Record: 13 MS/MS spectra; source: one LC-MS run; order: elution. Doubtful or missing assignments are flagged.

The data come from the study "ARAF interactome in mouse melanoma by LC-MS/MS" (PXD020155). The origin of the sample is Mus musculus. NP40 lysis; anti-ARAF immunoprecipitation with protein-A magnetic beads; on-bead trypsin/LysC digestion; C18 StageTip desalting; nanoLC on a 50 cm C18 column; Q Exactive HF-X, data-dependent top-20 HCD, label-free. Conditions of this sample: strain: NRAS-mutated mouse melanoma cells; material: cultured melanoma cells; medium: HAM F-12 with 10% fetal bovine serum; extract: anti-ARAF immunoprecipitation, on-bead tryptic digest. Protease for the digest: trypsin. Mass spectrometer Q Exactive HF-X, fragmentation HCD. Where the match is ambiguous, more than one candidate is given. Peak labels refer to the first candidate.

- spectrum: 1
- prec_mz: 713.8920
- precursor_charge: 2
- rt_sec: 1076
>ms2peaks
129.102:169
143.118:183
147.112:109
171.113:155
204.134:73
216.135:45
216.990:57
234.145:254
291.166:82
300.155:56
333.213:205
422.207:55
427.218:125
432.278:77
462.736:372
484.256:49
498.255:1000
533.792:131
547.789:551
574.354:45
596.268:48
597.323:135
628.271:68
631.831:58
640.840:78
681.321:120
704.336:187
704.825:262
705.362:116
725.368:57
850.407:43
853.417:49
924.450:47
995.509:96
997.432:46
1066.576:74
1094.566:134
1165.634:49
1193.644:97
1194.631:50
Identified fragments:
* 147.112 = y(1) +K
* 234.145 = y(2) +S
* 333.213 = y(3) +V
* 432.278 = y(4) +V
* 574.354 = y(6) +AA
* 725.368 = b(7)
* 853.417 = b(8) +Q
* 427.218 = b(8)++
* 462.736 = b(9)++ +A
* 995.509 = b(10) +A
* 498.255 = b(10)++
* 1094.566 = b(11) +V
* 547.789 = b(11)++
* 1193.644 = b(12) +V
* 597.323 = b(12)++
* 640.840 = b(13)++ +S
* 129.102 = y(1)-H2O
* 1165.634 = y(11)-H2O
* 631.831 = b(13)-H2O++
* 216.135 = a(3)
* 1066.576 = a(11)
Peptide candidates:
  SGVRSTHQAAVVSK: confident, 99%
Calculated monoisotopic mass: 1425.7688 Da
Intensity explained: 67%
Measured neutral mass: 1425.769 Da
Probable co-eluting peptide: AVEEM(+15.99)NGKEMSGK (2+, m/z 713.32): b(2) 171.113, y(2) 204.134, y(3) 291.166, b(3) 300.155, y(4) 422.207, y(8) 850.407

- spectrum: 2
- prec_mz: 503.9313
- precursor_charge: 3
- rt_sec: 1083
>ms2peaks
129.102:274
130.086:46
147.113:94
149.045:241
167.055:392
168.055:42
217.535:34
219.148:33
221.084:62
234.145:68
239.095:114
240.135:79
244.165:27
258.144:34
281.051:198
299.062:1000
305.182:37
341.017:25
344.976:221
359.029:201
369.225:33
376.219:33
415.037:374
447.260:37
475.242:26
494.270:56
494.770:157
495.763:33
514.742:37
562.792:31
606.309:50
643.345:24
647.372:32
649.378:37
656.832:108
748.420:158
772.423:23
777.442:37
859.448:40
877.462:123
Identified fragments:
* 147.113 = y(1) +K
* 234.145 = y(2) +S
* 877.462 = y(8)
* 258.144 = b(3) +GSL
* 129.102 = y(1)-H2O
* 130.086 = y(1)-NH3
* 859.448 = y(8)-H2O
* 240.135 = b(3)-H2O
Peptide candidates:
  GSLLDFLKSEEGSK: likely, 80%
Measured neutral mass: 1508.772 Da
Probable co-eluting peptide: KETSLAAASK (2+, m/z 503.28): y(3) 305.182, y(4) 376.219, y(7) 647.372, y(8) 748.420, b(8) 772.423

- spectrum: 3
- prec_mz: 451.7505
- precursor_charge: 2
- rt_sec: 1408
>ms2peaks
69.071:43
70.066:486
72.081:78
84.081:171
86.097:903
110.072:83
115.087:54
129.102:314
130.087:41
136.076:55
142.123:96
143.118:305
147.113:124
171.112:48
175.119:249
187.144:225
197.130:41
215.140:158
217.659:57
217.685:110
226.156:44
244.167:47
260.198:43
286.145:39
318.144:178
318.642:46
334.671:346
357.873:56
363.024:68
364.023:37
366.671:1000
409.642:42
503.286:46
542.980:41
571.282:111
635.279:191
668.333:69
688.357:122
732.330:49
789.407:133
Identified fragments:
* 147.113 = y(1) +K
* 260.198 = y(2) +L
* 503.286 = y(4) +NE
* 688.357 = y(6) +NA
* 789.407 = y(7) +T
* 215.140 = b(2) +IT
* 129.102 = y(1)-H2O
* 130.087 = y(1)-NH3
* 197.130 = b(2)-H2O
* 187.144 = a(2)
* 84.081 = Imm-K-NH3
* 86.097 = Imm-L/I
Peptide candidates:
  ITNANELK: confident, 99%
Calculated monoisotopic mass: 901.4869 Da
Intensity explained: 37%
Measured neutral mass: 901.486 Da

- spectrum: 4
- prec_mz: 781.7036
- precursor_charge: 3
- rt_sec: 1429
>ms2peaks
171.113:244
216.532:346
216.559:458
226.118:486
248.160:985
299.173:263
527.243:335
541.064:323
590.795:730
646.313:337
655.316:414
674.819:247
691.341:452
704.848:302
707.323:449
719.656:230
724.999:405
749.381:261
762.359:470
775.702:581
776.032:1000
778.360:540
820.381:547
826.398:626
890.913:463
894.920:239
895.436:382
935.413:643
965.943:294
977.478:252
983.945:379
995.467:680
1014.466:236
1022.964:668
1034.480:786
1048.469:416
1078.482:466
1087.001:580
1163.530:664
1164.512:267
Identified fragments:
* 248.160 = y(2) +TK
* 691.341 = y(6)
* 820.381 = y(7) +E
* 935.413 = y(8) +D
* 1034.480 = y(9) +V
* 1163.530 = y(10) +E
* 646.313 = y(11)++ +K
* 674.819 = y(12)++ +G
* 965.943 = y(17)++
* 1022.964 = y(18)++ +N
* 1087.001 = y(19)++ +Q
* 724.999 = y(19)+++
* 171.113 = b(2) +AV
* 299.173 = b(3) +Q
* 995.467 = b(9)
* 590.795 = b(11)++ +GK
* 655.316 = b(12)++ +E
* 704.848 = b(13)++ +V
* 762.359 = b(14)++ +D
* 890.913 = b(17)++ +EGA
* 983.945 = b(18)++ +W
* 1048.469 = b(19)++ +E
* 1014.466 = y(18)-NH3++
* 1078.482 = y(19)-NH3++
* 775.702 = precursor-H2O+++
* 776.032 = precursor-NH3+++
Peptide candidates:
  AVQNSSRHDGKEVDEGAWETK: confident, 99%
Calculated monoisotopic mass: 2342.0887 Da
Intensity explained: 72%
Measured neutral mass: 2342.089 Da

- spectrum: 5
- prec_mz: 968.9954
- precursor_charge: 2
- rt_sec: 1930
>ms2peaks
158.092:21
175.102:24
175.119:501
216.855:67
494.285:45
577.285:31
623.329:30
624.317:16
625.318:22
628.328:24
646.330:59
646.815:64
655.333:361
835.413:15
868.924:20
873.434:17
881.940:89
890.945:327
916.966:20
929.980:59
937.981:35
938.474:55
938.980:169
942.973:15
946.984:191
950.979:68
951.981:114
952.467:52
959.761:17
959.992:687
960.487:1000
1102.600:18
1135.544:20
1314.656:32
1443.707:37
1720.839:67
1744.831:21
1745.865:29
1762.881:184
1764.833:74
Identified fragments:
* 175.119 = y(1) +R
* 494.285 = y(3) +YR
* 623.329 = y(4) +E
* 655.333 = y(11)++
* 628.328 = b(7)
* 1314.656 = b(14)
* 1443.707 = b(15) +E
* 1762.881 = b(17) +YR
* 881.940 = b(17)++
* 158.092 = y(1)-NH3
* 835.413 = y(6)-H2O
* 646.330 = y(11)-H2O++
* 646.815 = y(11)-NH3++
* 1745.865 = b(17)-NH3
* 873.434 = b(17)-NH3++
* 959.992 = precursor-H2O++
* 960.487 = precursor-NH3++
Peptide candidates:
  LGATVADSGVGRTEEYRR: possible, 60%
Measured neutral mass: 1935.976 Da

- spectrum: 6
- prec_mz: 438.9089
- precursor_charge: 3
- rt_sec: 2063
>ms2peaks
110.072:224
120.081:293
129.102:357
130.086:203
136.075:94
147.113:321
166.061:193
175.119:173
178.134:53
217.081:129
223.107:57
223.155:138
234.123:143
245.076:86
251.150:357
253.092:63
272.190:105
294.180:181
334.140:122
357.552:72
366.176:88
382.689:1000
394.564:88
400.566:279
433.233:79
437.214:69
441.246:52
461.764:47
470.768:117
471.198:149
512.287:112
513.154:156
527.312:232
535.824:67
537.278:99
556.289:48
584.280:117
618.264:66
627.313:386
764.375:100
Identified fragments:
* 175.119 = y(1) +R
* 272.190 = y(4)++ +VLR
* 535.824 = y(8)++
* 357.552 = y(8)+++
* 400.566 = y(9)+++ +E
* 245.076 = b(2) +DE
* 470.768 = y(7)-NH3++
* 527.312 = y(8)-NH3++
* 217.081 = a(2)
* 433.233 = precursor-NH3+++
Peptide candidates:
  DEIEREVLRR: probable, 90%
Calculated monoisotopic mass: 1313.7052 Da
Intensity explained: 20%
Measured neutral mass: 1313.705 Da
Probable co-eluting peptide: LHDAFFK (2+, m/z 439.23): y(1) 147.113, b(2) 251.150, y(2) 294.180, b(3) 366.176, b(4) 437.214, y(3) 441.246, y(4) 512.287, b(5) 584.280, y(5) 627.313, y(6) 764.375

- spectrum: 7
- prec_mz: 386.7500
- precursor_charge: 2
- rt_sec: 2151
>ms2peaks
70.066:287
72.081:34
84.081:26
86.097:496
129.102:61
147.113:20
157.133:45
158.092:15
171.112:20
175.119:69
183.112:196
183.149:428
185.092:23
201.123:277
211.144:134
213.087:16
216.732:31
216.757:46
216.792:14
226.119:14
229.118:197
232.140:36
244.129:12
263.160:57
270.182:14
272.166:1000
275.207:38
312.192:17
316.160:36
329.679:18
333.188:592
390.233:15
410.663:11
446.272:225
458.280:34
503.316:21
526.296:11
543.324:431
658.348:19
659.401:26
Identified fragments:
* 147.113 = y(1) +K
* 275.207 = y(2) +K
* 390.233 = y(3) +D
* 503.316 = y(4) +I
* 659.401 = y(6) +GV
* 171.112 = b(2) +LG
* 270.182 = b(3) +V
* 129.102 = y(1)-H2O
* 72.081 = Imm-V
* 84.081 = Imm-K-NH3
* 86.097 = Imm-L/I
Peptide candidates:
  LGVIDKK: probable, 90%
Calculated monoisotopic mass: 771.4854 Da
Intensity explained: 15%
Measured neutral mass: 771.485 Da

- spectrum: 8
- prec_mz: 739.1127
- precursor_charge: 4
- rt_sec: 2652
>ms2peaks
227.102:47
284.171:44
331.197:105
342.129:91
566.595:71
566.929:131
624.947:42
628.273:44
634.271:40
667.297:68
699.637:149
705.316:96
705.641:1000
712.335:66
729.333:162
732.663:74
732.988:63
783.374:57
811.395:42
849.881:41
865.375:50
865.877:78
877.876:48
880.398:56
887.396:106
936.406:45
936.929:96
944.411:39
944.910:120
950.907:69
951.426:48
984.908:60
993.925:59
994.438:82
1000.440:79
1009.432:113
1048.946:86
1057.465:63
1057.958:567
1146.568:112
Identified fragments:
* 1146.568 = b(12)-H2O
Peptide candidates:
  QGGAQPLTPKEGKDQNPQEDDGVFIER: possible, 60%
Measured neutral mass: 2952.422 Da

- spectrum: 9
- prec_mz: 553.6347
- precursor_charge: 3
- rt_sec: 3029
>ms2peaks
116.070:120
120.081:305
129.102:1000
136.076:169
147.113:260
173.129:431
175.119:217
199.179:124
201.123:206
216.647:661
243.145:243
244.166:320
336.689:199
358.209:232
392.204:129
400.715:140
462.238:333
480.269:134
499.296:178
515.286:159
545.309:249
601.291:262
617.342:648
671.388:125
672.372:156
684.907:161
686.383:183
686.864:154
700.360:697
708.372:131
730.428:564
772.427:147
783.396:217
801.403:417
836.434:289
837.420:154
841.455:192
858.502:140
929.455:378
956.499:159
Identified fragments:
* 147.113 = y(1) +K
* 244.166 = y(2) +P
* 358.209 = y(3) +N
* 617.342 = y(5) +MK
* 730.428 = y(6) +I
* 858.502 = y(7) +Q
* 480.269 = y(8)++ +T
* 772.427 = y(13)++
* 601.291 = b(5)
* 700.360 = b(6) +V
* 801.403 = b(7) +T
* 929.455 = b(8) +Q
* 708.372 = b(12)++
* 129.102 = y(1)-H2O
* 841.455 = y(7)-NH3
* 783.396 = b(7)-H2O
* 392.204 = b(7)-H2O++
* 201.123 = a(2)
* 243.145 = int. KN
Peptide candidates:
  DIRESVTQIMKNPK: confident, 99%
Calculated monoisotopic mass: 1657.8821 Da
Intensity explained: 58%
Measured neutral mass: 1657.882 Da

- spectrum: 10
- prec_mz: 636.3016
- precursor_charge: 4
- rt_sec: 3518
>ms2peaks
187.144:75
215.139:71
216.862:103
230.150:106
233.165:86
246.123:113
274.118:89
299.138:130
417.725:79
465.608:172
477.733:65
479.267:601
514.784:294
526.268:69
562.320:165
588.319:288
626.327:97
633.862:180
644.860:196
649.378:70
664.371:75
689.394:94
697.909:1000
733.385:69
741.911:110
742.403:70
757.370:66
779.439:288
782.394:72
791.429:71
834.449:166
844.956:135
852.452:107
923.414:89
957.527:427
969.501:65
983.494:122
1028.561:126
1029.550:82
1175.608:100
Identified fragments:
* 477.733 = y(8)++
* 274.118 = b(2) +SW
* 230.150 = y(2)-H2O
* 246.123 = a(2)
Peptide candidates:
  SWASLFHDSKPSASSPM(+15.99)AYVETK: possible, 60%
Measured neutral mass: 2541.177 Da

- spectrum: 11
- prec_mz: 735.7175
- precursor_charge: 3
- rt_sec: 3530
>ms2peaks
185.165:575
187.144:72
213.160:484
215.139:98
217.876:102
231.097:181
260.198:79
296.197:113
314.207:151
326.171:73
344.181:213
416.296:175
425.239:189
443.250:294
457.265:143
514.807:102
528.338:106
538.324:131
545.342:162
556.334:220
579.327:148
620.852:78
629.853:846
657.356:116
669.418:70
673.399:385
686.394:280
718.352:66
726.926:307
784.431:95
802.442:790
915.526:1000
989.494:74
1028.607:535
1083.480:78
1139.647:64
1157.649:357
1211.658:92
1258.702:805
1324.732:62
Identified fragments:
* 657.356 = y(6)
* 989.494 = y(10)
* 215.139 = b(2) +LT
* 187.144 = a(2)
Peptide candidates:
  LTIAFQAKDVEGSTSPQIGDK: possible, 60%
Measured neutral mass: 2204.131 Da
Probable co-eluting peptide: VLTELLEQERLK (2+, m/z 735.93): b(2) 213.160, y(2) 260.198, b(3) 314.207, y(3) 416.296, b(4) 443.250, y(4) 545.342, b(5) 556.334, b(6) 669.418, y(5) 673.399, y(6) 802.442, y(7) 915.526, y(8) 1028.607, y(9) 1157.649, b(10) 1211.658, y(10) 1258.702

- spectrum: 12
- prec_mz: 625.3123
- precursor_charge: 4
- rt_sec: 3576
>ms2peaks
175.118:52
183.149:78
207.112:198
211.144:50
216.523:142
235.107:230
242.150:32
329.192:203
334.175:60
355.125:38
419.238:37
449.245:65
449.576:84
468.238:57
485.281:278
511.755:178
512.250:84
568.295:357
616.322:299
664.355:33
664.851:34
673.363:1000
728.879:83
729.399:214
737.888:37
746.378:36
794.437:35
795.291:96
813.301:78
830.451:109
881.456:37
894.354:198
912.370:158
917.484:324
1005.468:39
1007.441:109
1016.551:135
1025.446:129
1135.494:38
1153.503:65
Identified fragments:
* 175.118 = y(1) +R
* 419.238 = y(3) +PF
* 468.238 = y(8)++
* 511.755 = y(9)++ +S
* 568.295 = y(10)++ +L
* 673.363 = y(12)++ +PL
* 449.245 = y(12)+++
* 813.301 = b(7)
* 912.370 = b(8) +V
* 1025.446 = b(9) +L
* 1153.503 = b(10) +Q
* 1005.468 = y(9)-NH3
* 616.322 = y(11)-NH3++
* 664.355 = y(12)-H2O++
* 664.851 = y(12)-NH3++
* 728.879 = y(13)-NH3++
* 355.125 = b(3)-H2O
* 795.291 = b(7)-H2O
* 894.354 = b(8)-H2O
* 1007.441 = b(9)-H2O
* 1135.494 = b(10)-H2O
* 183.149 = int. PL-CO
* 211.144 = int. PL
* 242.150 = int. LQ
* 449.576 = y(12)+++ 13C
Peptide candidates:
  EDQSSHEVLQPLLSSSEGRPFR: probable, 90%
Calculated monoisotopic mass: 2497.2197 Da
Intensity explained: 61%
Measured neutral mass: 2497.220 Da
Probable co-eluting peptide: AYVSTLMGVPGR (2+, m/z 625.83): b(2) 235.107, y(3) 329.192, b(3) 334.175, y(5) 485.281, y(8) 830.451, y(9) 917.484, y(10) 1016.551

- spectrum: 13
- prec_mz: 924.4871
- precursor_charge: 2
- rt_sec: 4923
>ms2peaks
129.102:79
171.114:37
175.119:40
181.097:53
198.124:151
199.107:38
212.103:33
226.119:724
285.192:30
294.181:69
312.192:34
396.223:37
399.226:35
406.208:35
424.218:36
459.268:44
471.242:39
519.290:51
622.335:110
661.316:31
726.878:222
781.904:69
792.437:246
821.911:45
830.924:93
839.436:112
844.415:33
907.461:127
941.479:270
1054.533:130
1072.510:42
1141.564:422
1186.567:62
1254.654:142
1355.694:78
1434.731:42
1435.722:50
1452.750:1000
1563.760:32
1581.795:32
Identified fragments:
* 175.119 = y(1) +R
* 459.268 = y(4) +ANV
* 622.335 = y(5) +Y
* 792.437 = y(7) +GI
* 907.461 = y(8) +D
* 1054.533 = y(9) +F
* 1141.564 = y(10) +S
* 1254.654 = y(11) +I
* 1355.694 = y(12) +T
* 1452.750 = y(13) +P
* 726.878 = y(13)++
* 839.436 = y(15)++ +PQ
* 171.114 = b(2) +GL
* 396.223 = b(4) +PQ
* 1434.731 = y(13)-H2O
* 1435.722 = y(13)-NH3
* 781.904 = y(14)-H2O++
* 830.924 = y(15)-NH3++
* 181.097 = int. PT-H2O
* 198.124 = int. PQ-CO
* 199.107 = int. PT
* 226.119 = int. PQ
* 294.181 = int. PTI-H2O
* 312.192 = int. PTI
* 399.226 = int. PTIS
* 424.218 = int. PQPT
* 661.316 = int. PTISFD
Peptide candidates:
  GLPQPTISFDGIYANVR: confident, 99%
Calculated monoisotopic mass: 1846.9577 Da
Intensity explained: 84%
Measured neutral mass: 1846.960 Da